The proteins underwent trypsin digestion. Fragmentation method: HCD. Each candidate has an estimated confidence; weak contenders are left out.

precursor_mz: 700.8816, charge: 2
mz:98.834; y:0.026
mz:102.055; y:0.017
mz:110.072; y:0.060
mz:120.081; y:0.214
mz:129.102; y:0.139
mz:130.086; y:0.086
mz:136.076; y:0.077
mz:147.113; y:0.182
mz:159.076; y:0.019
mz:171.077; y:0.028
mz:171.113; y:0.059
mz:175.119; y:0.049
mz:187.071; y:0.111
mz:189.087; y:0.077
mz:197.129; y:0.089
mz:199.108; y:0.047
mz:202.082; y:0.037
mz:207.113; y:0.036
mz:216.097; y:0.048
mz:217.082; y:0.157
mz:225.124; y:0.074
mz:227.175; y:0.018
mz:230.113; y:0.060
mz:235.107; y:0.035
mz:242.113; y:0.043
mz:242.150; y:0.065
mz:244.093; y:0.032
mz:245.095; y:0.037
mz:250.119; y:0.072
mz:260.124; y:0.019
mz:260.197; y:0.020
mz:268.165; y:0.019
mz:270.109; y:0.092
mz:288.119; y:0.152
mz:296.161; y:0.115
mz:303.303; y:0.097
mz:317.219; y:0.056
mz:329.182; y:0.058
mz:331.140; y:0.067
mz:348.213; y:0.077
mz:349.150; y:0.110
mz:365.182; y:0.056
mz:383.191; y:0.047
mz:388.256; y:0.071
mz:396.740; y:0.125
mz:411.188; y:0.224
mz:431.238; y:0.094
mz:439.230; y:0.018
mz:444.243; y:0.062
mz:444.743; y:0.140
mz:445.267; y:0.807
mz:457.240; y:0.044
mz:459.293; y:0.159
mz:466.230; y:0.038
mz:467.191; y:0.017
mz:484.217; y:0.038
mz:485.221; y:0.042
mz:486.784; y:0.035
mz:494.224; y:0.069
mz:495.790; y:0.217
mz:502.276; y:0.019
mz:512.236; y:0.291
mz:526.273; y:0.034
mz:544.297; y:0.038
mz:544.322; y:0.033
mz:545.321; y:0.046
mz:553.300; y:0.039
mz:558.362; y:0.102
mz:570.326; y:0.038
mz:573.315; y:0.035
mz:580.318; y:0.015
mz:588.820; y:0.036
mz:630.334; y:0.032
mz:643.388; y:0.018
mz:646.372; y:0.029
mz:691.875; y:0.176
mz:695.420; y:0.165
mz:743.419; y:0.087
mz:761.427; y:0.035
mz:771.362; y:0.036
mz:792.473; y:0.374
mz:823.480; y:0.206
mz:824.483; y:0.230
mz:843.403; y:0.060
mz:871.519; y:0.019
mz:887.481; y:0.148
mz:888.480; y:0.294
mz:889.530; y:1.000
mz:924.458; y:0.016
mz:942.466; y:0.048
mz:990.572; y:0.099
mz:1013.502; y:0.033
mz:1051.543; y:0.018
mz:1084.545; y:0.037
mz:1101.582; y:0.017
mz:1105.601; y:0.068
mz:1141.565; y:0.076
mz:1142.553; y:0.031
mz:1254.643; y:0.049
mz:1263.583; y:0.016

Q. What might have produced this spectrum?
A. [Gln->pyro-Glu]-QIADTPPHVAAGLK
Certainty: near certain, 99%

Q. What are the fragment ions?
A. imm H (110.072), y1-H2O (129.102), y1-NH3 (130.086), y1 (147.113), internal-AD-CO (159.076), internal-VA (171.113), internal-AD (187.071), internal-DT-CO (189.087), a2 (197.129), internal-TP (199.108), b2-H2O (207.113), internal-DT (217.082), b2 (225.124), internal-VAA (242.150), y2 (260.197), a3 (268.165), internal-ADT-H2O (270.109), internal-ADT (288.119), b3 (296.161), y3 (317.219), y7^2 (348.213), a4 (383.191), y4 (388.256), y8^2 (396.740), b4 (411.188), y9^2 (445.267), y5 (459.293), y10-H2O^2 (486.784), b5-H2O (494.224), y10^2 (495.790), internal-PPHVA (502.276), b5 (512.236), y11-H2O^2 (544.297), y11^2 (553.300), y6 (558.362), internal-PPHVAA (573.315), y12^2 (588.820), precursor-H2O^2 (691.875), y7 (695.420), y8 (792.473), b8 (843.403), y9 (889.530), b9-H2O (924.458), b9 (942.466), y10 (990.572), b10 (1013.502), b11 (1084.545), y11 (1105.601), b12 (1141.565), b13 (1254.643)
Probable co-eluting peptide: FSNYPM[Oxidation]VLGAQR (2+, m/z 699.85): y1 (175.119), b2 (235.107), b3 (349.150), y4 (431.238), y5 (544.322), y6 (643.388), y8 (887.481)